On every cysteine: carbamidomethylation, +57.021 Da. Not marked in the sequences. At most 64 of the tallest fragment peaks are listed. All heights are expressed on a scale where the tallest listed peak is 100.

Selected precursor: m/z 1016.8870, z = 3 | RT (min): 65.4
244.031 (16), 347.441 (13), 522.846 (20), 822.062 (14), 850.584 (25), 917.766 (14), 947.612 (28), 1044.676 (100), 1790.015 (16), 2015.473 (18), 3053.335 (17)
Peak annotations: 850.584: y8; 947.612: y9 +P; 1044.676: y10 +P; 522.846: y10 2+; 1790.015: y17
Call: ESQSVVNFRDPDGVLFDVPPPPILAVLK (60%); else anything else (40%)

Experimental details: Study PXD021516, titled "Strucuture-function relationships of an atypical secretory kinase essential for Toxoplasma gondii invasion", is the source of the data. The sample was taken from Toxoplasma gondii GT1. Protease used: trypsin. Analysis was carried out on Q Exactive Plus.